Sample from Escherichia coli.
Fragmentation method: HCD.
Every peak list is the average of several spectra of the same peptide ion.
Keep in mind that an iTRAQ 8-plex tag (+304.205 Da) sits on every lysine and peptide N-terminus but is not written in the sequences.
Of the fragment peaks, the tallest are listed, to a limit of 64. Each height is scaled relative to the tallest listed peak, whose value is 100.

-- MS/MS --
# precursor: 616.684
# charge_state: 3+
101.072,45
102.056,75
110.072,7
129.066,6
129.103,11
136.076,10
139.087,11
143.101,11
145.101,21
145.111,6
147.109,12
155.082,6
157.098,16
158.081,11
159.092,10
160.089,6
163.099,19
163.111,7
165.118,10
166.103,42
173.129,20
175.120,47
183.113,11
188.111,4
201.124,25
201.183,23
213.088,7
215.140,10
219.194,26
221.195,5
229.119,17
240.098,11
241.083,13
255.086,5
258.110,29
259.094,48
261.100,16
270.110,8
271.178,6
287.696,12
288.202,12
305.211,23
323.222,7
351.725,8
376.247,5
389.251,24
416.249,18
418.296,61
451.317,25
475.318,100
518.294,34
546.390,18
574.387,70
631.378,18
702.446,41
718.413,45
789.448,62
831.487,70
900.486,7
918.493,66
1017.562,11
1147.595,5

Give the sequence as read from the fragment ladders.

From precursor m/z 616.684 and charge 3+, the neutral mass comes to 1847.030 Da.

y ions, from the C-terminus, starting at water plus a proton (19.018):
y1 175.120: +156.102 = R
y2 288.202: +113.082 = L/I
y3 389.251: +101.049 = T
y4 518.294: +129.043 = E
y5 631.378: +113.084 = L/I
y6 718.413: +87.035 = S
y7 789.448: +71.035 = A
y8 918.493: +129.045 = E
y9 1017.562: +99.069 = V
Beyond the last y ion, up to the whole peptide (MH+): 830.48 = a gap that this step does not resolve

The b series is read from the N-terminus and starts from a proton (1.007):
b1 418.296: +417.289 = L/I with the terminal +304.21
b2 475.318: +57.022 = G
b3 574.387: +99.069 = V
b4 702.446: +128.059 = Q
b5 831.487: +129.041 = E

With a calculated mass of 1847.031 Da, LGVQEVEASIETLR is the matched peptide. Note that the steps do not separate L from I.

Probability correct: 99%
Fragment matches: 475.32 b2; 102.06 imm E; 831.49 b5; 574.39 b3; 918.49 y8; 789.45 y7; 418.30 b1; 175.12 y1; 101.07 imm Q; 718.41 y6; 702.45 b4; 518.29 y4; 258.11 int(QE); 201.12 int(SI); 389.25 y3; 305.21 whole tag; 173.13 int(SI-CO); 546.39 a3; 631.38 y5; 229.12 int(EV); 157.10 int(GV); 288.20 y2; 183.11 int(SI-H2O); 129.10 int(GV-CO); 240.10 int(QE-H2O); 1017.56 y9; 215.14 int(TL); 900.49 y8-H2O; 271.18 y2-NH3